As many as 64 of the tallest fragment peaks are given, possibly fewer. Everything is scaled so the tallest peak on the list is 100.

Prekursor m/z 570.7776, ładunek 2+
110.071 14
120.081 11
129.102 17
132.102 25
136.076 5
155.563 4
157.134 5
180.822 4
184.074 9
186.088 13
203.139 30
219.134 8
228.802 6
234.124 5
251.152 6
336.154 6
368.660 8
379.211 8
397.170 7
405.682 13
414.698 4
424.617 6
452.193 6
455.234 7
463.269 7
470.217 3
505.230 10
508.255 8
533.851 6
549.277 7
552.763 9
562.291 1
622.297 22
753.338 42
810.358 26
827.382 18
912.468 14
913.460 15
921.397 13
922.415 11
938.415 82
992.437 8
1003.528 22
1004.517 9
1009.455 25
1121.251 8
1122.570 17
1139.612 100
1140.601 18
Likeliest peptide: IHQENMGQAL
Confidence in the match: secure
Modifications: none
Formula: C47H77N15O16S
Monoisotopic mass: 1139.5393 Da
Share of listed intensity explained: 50%
Protein match: Argininosuccinate lyase (ASL, P04424)
Residues: 355-364
Peaks accounted for:
110.071  Imm-H
132.102  y1
186.088  GQ internal
203.139  y2
251.152  b2
368.660  b6-NH3++
379.211  b3
397.170  b7-NH3++
405.682  b7++
505.230  b9++
508.255  b4
622.297  b5
753.338  b6
810.358  b7
921.397  b8-NH3
938.415  b8
992.437  b9-NH3
1009.455  b9

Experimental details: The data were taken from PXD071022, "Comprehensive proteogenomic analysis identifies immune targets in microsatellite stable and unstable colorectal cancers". Derived from Homo sapiens. Sample conditions: material: primary tumor tissue (colon); clinical group: colorectal adenocarcinoma; extract: HLA class I peptides (W6/32 immunoprecipitation). These peptides were analyzed without prior protease digestion. Acquisition was done on Orbitrap Ascend.